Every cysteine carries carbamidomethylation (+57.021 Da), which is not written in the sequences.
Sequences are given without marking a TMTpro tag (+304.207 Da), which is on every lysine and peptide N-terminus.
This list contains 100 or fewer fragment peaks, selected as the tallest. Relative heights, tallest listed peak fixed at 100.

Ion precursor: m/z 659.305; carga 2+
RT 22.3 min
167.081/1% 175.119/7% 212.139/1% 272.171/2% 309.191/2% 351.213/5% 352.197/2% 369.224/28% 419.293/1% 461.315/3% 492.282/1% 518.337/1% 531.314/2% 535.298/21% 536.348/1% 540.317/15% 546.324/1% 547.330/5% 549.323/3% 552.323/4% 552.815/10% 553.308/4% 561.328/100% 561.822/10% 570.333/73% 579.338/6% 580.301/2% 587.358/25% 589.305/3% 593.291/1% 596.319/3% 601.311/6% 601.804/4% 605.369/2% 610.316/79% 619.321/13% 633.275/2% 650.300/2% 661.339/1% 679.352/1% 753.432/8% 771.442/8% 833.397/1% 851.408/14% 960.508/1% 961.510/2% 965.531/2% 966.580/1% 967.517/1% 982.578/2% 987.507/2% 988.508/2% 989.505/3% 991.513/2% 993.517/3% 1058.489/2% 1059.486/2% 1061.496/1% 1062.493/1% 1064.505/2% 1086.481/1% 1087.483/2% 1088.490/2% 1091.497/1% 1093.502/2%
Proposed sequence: RGS[Phospho]PS[Phospho]PPR [confident, 99%]
Molecular formula: C43[13C]7H87N15[15N]2O20P2; Theoretical neutral mass: 1316.5964 Da; Intensity explained: 37%; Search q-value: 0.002; Neutral mass: 1316.595 Da; Order not fixed by the main ion series: P4-S5
Fragment annotation: 175.119 (y1); 272.171 (y2); 351.213 (y3-H2O); 352.197 (y3-NH3); 369.224 (y3); 461.315 (b1); 518.337 (b2); 535.298 (y5-H3PO4); 587.358 (b3-H3PO4); 610.316 (parent-H3PO4++); 633.275 (y5); 650.300 (parent-H2O++); 851.408 (b5-H3PO4)

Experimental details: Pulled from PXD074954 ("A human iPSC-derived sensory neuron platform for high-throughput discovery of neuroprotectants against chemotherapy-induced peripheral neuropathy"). The origin of the sample is Homo sapiens. Experimental condition: run type: fraction series; extract: Fe-NTA phosphopeptide enrichment; fraction: 7. The proteins underwent trypsin digestion. Spectra from Orbitrap Ascend, fragmentation method HCD.